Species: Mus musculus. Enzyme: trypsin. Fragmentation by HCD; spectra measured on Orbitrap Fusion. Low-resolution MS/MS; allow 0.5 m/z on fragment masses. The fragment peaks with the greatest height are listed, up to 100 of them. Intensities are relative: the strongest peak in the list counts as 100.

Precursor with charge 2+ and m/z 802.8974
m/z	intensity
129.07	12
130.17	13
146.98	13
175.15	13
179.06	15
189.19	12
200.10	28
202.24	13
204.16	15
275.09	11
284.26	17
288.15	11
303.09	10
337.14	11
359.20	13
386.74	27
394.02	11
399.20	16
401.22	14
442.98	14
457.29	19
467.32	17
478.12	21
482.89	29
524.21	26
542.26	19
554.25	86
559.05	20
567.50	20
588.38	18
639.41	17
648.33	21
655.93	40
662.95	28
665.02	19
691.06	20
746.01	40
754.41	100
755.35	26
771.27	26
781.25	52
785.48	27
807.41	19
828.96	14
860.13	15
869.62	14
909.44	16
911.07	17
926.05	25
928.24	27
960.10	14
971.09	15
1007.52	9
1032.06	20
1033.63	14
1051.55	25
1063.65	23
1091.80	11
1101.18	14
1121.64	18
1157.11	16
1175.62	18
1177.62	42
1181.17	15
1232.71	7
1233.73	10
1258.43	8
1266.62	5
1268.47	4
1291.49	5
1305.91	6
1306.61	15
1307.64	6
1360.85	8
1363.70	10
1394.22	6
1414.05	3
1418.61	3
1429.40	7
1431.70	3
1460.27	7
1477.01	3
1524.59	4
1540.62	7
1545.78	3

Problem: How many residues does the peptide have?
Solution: 20 residues in total.

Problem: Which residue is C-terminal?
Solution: The residue is arginine (R).

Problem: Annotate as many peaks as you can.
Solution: 175.15 (y1) | 303.09 (y2) | 457.29 (y4) | 554.25 (y5) | 781.25 (y8) | 909.44 (y9) | 1063.65 (y11) | 1177.62 (y13) | 1305.91 (y15) | 746.01 (y18^2) | 542.26 (b9) | 639.41 (b10) | 1051.55 (b15) | 467.32 (b8-H2O) | 524.21 (b9-H2O) | 807.41 (b12-NH3) | 1033.63 (b15-H2O)

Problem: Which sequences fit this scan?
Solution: GGGAGGAGGPGQGGLPPGQR
Est. probability: 0.99

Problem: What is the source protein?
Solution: Voltage-dependent N-type calcium channel subunit alpha-1B (Cacna1b, O55017), residues 23 to 42.

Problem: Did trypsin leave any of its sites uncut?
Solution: No, none.

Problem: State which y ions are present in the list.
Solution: y1, y2, y4, y5, y8, y9, y11, y13, y15 and y18.

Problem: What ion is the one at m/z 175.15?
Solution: That's y1 at m/z 175.15, in other words the last residue (R), charge 1+.